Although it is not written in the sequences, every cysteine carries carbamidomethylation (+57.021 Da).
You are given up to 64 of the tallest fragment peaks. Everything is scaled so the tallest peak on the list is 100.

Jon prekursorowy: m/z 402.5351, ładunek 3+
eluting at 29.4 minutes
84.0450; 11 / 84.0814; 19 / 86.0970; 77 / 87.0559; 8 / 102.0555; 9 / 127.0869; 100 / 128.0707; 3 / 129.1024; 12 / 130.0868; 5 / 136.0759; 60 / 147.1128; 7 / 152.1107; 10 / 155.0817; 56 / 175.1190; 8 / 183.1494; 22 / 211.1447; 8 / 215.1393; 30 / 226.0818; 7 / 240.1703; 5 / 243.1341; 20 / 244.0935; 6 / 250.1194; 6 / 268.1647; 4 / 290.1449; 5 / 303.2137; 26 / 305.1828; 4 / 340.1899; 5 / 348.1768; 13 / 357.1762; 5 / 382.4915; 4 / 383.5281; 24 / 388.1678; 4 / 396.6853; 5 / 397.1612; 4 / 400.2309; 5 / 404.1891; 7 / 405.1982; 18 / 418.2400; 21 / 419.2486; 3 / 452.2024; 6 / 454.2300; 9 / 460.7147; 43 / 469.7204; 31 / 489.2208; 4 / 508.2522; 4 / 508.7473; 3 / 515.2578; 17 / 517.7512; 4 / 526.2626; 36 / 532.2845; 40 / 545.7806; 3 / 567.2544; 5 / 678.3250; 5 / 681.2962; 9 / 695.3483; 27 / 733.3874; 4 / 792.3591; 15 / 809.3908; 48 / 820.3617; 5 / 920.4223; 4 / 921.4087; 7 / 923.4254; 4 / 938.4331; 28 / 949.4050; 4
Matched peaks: [(147.1128, "y1"), (303.2137, "y2"), (152.1107, "y2²⁺"), (418.2400, "y3"), (532.2845, "y4"), (695.3483, "y5"), (348.1768, "y5²⁺"), (809.3908, "y6"), (405.1982, "y6²⁺"), (938.4331, "y7"), (469.7204, "y7²⁺"), (526.2626, "y8²⁺"), (383.5281, "y9³⁺"), (155.0817, "b2"), (268.1647, "b3"), (129.1024, "y1-H2O"), (130.0868, "y1-NH3"), (400.2309, "y3-H2O"), (515.2578, "y4-NH3"), (678.3250, "y5-NH3"), (792.3591, "y6-NH3"), (396.6853, "y6-NH3²⁺"), (920.4223, "y7-H2O"), (921.4087, "y7-NH3"), (460.7147, "y7-H2O²⁺"), (517.7512, "y8-NH3²⁺"), (127.0869, "a2"), (240.1703, "a3"), (183.1494, "int PI-CO"), (211.1447, "int PI"), (215.1393, "int IE-CO"), (226.0818, "int EN-H2O"), (243.1341, "int IE"), (244.0935, "int EN"), (340.1899, "int PIE"), (357.1762, "int IEN"), (454.2300, "int PIEN"), (84.0450, "imm E-H2O"), (84.0814, "imm K-NH3"), (86.0970, "imm L/I"), (87.0559, "imm N"), (102.0555, "imm E"), (136.0759, "imm Y")]
Proposed sequence: GPIENYNDRK [high]
Mods: none
Chemical formula: C51H80N16O18
Calculated monoisotopic mass: 1204.5836 Da
Precursor error: -0.1 ppm
Matched intensity: 90%
Bond coverage: 9 of 9
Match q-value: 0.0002
Species: Segatella baroniae
Measured neutral mass: 1204.583 Da
Order not shown by the fragments: none

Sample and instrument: Sample organism: Segatella baroniae B14. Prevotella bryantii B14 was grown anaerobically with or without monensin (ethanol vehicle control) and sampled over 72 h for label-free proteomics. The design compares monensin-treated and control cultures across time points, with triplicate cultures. The sample: strain: B14; material: cells; medium: M2-B. For digestion, trypsin was used. The instrument was Q Exactive HF, and the fragmentation method was HCD.